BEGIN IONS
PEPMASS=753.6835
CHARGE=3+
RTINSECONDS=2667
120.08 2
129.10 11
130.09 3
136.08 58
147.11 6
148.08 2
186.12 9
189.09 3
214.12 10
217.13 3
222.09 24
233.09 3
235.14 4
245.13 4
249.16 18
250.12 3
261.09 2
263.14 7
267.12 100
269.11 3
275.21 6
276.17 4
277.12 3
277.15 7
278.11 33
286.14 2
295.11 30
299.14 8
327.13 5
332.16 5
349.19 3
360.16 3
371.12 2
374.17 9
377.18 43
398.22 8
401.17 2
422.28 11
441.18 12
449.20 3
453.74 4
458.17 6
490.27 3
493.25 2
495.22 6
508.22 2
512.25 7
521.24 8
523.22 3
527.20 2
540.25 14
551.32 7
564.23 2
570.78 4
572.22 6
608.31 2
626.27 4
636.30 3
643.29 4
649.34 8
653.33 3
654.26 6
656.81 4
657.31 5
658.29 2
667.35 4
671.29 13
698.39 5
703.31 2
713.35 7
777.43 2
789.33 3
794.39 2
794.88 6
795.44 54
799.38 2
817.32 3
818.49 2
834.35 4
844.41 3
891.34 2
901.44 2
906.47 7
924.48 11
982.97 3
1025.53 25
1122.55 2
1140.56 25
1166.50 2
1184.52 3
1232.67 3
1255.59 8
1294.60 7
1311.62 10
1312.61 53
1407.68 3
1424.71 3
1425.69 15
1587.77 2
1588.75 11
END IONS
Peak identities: 147.11 = y1 +K | 275.21 = y2 +K | 422.28 = y3 +F | 551.32 = y4 +E | 698.39 = y5 +F | 795.44 = y6 +P | 398.22 = y6(2+) | 924.48 = y7 +E | 1025.53 = y8 +T | 1140.56 = y9 +N(+0.98) | 570.78 = y9(2+) | 1255.59 = y10 +D | 1312.61 = y11 +G | 656.81 = y11(2+) | 1425.69 = y12 +I | 713.35 = y12(2+) | 1588.75 = y13 +Y | 794.88 = y13(2+) | 844.41 = y14(2+) +V | 901.44 = y15(2+) +N | 982.97 = y16(2+) +Y | 295.11 = b2 +MY | 458.17 = b3 +Y | 572.22 = b4 +N | 671.29 = b5 +V | 834.35 = b6 +Y | 129.10 = y1-H2O | 130.09 = y1-NH3 | 777.43 = y6-H2O | 906.47 = y7-H2O | 453.74 = y7-H2O(2+) | 1122.55 = y9-H2O | 1294.60 = y11-H2O | 1407.68 = y12-H2O | 654.26 = b5-NH3 | 817.32 = b6-NH3 | 267.12 = a2 | 643.29 = a5 | 186.12 = internal NV-CO | 214.12 = internal NV | 217.13 = internal PF-CO | 235.14 = internal VY-CO | 245.13 = internal PF | 249.16 = internal YI-CO | 250.12 = internal YN-CO | 263.14 = internal VY | 276.17 = internal FK | 277.12 = internal FE | 277.15 = internal YI | 278.11 = internal YN | 286.14 = internal IGD | 299.14 = internal YY-CO | 327.13 = internal YY | 374.17 = internal EPF | 377.18 = internal YNV | 401.17 = internal IGDN(+0.98) | 441.18 = internal YYN | 449.20 = internal YIGD | 490.27 = internal NVYI | 521.24 = internal PFEF | 540.25 = internal YYNV | 649.34 = internal PFEFK | 120.08 = immonium F | 136.08 = immonium Y | 657.31 = y11(2+)+i
Match: MYYNVYIGDN(+0.98)TEPFEFKK (confidence 99%)
Modifications: deamidation on N10
Molecular formula: C106H147N21O32S
Theoretical neutral mass: 2258.0242 Da
Precursor mass error: +2.0 ppm
Cleavages seen: 16 of 17
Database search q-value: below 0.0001
Measured neutral mass: 2258.029 Da

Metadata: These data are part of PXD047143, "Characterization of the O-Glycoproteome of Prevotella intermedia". The sample is from Prevotella intermedia ATCC 25611 = DSM 20706. Conditions of this sample: strain: ATCC 25611. For digestion, trypsin was used. MS/MS acquired on Orbitrap Fusion Lumos.